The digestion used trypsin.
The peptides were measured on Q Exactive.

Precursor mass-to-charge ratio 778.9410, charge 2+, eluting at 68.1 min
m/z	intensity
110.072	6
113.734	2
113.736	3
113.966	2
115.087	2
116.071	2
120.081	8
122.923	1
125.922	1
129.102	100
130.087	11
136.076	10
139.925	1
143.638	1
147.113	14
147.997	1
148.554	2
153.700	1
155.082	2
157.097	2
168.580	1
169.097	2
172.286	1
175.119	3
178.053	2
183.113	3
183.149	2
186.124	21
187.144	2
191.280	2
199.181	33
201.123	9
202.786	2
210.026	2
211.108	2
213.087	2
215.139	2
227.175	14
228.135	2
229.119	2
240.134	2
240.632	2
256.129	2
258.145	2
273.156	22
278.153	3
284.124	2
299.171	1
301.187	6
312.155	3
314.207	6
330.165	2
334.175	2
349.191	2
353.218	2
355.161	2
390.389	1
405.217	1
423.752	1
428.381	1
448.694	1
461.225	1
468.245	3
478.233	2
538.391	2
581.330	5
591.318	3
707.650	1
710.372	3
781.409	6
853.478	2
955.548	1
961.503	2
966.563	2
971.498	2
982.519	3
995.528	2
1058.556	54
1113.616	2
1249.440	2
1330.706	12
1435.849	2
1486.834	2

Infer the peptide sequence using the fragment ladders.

With m/z 778.9410 and charge 2+, the precursor has a neutral mass of 1555.867 Da.

y series, read from the C-terminus, beginning at water plus a proton (19.018):
y1 147.113: +128.095 = K
y2 278.153: +131.040 = M
y3 349.191: +71.038 = A
y4 478.233: +129.042 = E
y5 591.318: +113.085 = L/I
y 961.503: +370.185 = an unresolved gap
y 1058.556: +97.053 = P
y 1330.706: +272.150 = an unresolved gap
MH+ - last y ion: 226.17 = possibly L/I + L/I

Start at 1.007 (a proton) and follow the b series from the N-terminus:
b2 227.175: +226.168 = possibly L/I + L/I
b3 314.207: +87.032 = S
b 853.478: +539.271 = an unresolved gap
b 966.563: +113.085 = L/I

From b 314.207, y 1058.556 and the neutral mass: 185.12 = a gap that fits G + K (order open)
From b 853.478, y 961.503 and the neutral mass: 257.10 = a gap that fits A + W, or C(+57.02) + P, or E + Q (order open)

Result: <226.168>S<185.12>P<257.10>LLEAMK, incomplete where a mass is shown. L is written for L/I.

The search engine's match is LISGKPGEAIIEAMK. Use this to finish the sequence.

LI accounts for the 226.168 gap (calc. 226.168).
GK accounts for the 185.12 gap (calc. 185.116).
GEA accounts for the 257.10 gap (calc. 257.101).
The peptide's calculated mass is 1555.864 Da.

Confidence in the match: 99%
Explained peaks: 129.102 -> y1-H2O | 130.087 -> y1-NH3 | 147.113 -> y1 | 199.181 -> a2 | 227.175 -> b2 | 240.134 -> internal-ISG-H2O | 258.145 -> internal-ISG | 273.156 -> internal-SGK | 278.153 -> y2 | 284.124 -> internal-PGE | 314.207 -> b3 | 349.191 -> y3 | 353.218 -> b4-H2O | 355.161 -> internal-PGEA | 468.245 -> internal-PGEAI | 478.233 -> y4 | 581.330 -> internal-PGEAII | 591.318 -> y5 | 853.478 -> b9 | 961.503 -> y9 | 966.563 -> b10 | 1058.556 -> y10 | 1330.706 -> y13